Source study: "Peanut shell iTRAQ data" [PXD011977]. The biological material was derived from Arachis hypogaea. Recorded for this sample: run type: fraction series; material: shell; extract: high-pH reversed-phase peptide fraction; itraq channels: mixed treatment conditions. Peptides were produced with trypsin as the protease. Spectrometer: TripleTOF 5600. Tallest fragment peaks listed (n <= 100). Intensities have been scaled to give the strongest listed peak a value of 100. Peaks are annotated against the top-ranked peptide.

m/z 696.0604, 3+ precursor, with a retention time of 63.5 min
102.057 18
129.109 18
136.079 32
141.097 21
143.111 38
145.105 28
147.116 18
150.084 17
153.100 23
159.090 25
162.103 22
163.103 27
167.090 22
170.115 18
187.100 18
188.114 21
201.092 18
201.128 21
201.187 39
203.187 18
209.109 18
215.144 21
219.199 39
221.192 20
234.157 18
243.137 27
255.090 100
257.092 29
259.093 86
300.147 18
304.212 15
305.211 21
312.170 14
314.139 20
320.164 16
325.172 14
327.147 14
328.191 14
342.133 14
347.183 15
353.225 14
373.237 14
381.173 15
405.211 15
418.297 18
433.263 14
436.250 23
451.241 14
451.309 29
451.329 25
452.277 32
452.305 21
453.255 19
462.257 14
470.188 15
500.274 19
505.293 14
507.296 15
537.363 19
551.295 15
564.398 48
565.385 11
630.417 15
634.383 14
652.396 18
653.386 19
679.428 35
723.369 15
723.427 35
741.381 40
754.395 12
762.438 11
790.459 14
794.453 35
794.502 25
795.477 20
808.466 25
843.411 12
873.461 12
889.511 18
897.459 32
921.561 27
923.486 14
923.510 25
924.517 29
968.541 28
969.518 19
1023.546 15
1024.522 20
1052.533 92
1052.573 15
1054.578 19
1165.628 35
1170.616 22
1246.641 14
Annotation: 451.309 = y1 +K[iTRAQ8plex]; 564.398 = y2 +L; 679.428 = y3 +D; 808.466 = y4 +E; 921.561 = y5 +I; 452.277 = b1 +[iTRAQ8plex]-F; 652.396 = b3 +LS; 723.427 = b4 +A; 794.453 = b5 +A; 923.510 = b6 +E; 1052.573 = b7 +E; 1165.628 = b8 +L; 790.459 = y4-H2O; 634.383 = b3-H2O; 537.363 = a2; 305.211 = cleaved tag
Candidates, best first:
1. [iTRAQ8plex]-FLSAAEELIEDLK[iTRAQ8plex] - 0.99
Monoisotopic mass: 2085.1819 Da; Bond coverage: 11 of 12; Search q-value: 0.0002; Observed mass: 2085.159 Da